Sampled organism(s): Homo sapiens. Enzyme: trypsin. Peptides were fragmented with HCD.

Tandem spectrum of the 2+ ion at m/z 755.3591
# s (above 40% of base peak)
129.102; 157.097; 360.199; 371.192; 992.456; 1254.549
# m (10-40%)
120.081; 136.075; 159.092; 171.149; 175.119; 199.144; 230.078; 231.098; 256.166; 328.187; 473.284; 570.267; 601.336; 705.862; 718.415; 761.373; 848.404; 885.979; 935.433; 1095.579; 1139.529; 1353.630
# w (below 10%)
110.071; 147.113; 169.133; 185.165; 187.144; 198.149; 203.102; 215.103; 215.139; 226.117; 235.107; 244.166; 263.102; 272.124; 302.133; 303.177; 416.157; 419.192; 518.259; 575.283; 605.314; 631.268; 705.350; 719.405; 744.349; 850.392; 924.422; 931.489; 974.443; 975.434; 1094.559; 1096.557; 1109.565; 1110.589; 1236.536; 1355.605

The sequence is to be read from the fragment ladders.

Precursor m/z = 755.3591, charge = 2+, neutral mass = 1508.704 Da.

The y-ion series, read from the C-terminus, with a start of 19.018 (water plus a proton):
y1 175.119: +156.101 = R
y2 303.177: +128.058 = Q
y3 360.199: +57.022 = G
y4 473.284: +113.085 = L/I
y5 601.336: +128.052 = Q
y6 761.373: +160.037 = C(+57.02)
y7 848.404: +87.031 = S
y8 935.433: +87.029 = S
y9 992.456: +57.023 = G
y10 1139.529: +147.073 = F
y11 1254.549: +115.020 = D
y12 1353.630: +99.081 = V
MH+ - last y ion: 156.08 = a gap that may be G + V (this step gives no order)

Take a proton (1.007) as the start and read the b series from the N-terminus:
b? 157.097: +156.090 = a gap that may be R, or G + V (this step gives no order)
b? 256.166: +99.069 = V
b? 371.192: +115.026 = D
b? 518.259: +147.067 = F
b? 575.283: +57.024 = G

These steps get as far as {156.090}VDFGSSC(+57.02)QLGQR, leaving the gaps open. Leu and Ile weigh the same, so both are written L.

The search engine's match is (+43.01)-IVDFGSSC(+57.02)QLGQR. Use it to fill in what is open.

Gap 156.090 -> (+43.01)-I (156.090)
Calculated mass 1508.704 Da; observed 1508.704 Da.

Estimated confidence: secure
Peak labels:
157.097  b1
992.456  y9
129.102  a1
371.192  b3
360.199  y3
1254.549  y11
935.433  y8
848.404  y7
1139.529  y10
256.166  b2
761.373  y6
120.081  imm. F
175.119  y1
473.284  y4
601.336  y5
570.267  y10^2
1353.630  y12
518.259  b4
303.177  y2
215.103  int VD
974.443  y9-H2O
419.192  int VDFG
575.283  b5
235.107  int DF-CO
263.102  int DF
975.434  y9-NH3
744.349  y6-NH3
1236.536  y11-H2O